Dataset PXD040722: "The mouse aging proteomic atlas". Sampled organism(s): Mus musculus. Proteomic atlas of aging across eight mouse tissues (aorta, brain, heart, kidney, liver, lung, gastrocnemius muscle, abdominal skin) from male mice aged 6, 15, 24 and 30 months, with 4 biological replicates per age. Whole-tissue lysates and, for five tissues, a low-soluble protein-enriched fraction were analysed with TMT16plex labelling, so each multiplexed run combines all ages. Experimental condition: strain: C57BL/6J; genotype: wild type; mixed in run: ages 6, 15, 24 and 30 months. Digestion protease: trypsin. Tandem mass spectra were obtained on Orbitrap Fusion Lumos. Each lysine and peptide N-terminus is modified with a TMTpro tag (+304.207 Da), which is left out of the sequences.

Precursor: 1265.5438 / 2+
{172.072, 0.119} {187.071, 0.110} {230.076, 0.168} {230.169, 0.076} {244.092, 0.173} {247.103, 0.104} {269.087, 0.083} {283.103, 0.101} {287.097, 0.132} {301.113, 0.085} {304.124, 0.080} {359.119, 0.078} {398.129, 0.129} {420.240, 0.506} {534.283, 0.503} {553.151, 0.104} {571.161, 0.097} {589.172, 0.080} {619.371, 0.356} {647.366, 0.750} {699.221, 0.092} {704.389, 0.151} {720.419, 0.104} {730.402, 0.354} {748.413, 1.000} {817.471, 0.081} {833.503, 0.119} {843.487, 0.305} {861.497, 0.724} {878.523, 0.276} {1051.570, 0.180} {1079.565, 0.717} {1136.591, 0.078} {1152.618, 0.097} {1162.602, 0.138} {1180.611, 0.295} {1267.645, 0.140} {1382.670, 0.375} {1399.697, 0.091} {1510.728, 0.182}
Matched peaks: 247.103 is y2 +NN | 304.124 is y3 +G | 420.240 is b1 +D | 534.283 is b2 +N | 647.366 is b3 +L | 748.413 is b4 +T | 861.497 is b5 +L | 1079.565 is b6 +W(+31.99) | 1180.611 is b7 +T | 1267.645 is b8 +S | 1382.670 is b9 +D | 1510.728 is b10 +Q | 230.076 is y2-NH3 | 287.097 is y3-NH3 | 730.402 is b4-H2O | 843.487 is b5-H2O | 1162.602 is b7-H2O | 619.371 is a3 | 720.419 is a4 | 833.503 is a5 | 1051.570 is a6 | 1152.618 is a7 | 172.072 is int(GN) | 187.071 is int(GE) | 244.092 is int(DQ) | 283.103 is int(EGN-H2O) | 301.113 is int(EGN) | 359.119 is int(QDD)
Candidate sequences:
* DNLTLW(+31.99)TSDQQDDDGGEGNN 90%
Modified residues: dioxidation on W6; Formula: C95[13C]7H153N27[15N]2O46; Monoisotopic mass: 2529.0700 Da; Bonds covered: 12 of 19; Protein match: 14-3-3 protein gamma (Ywhag, P61982); Species: Mus musculus; Neutral mass: 2529.073 Da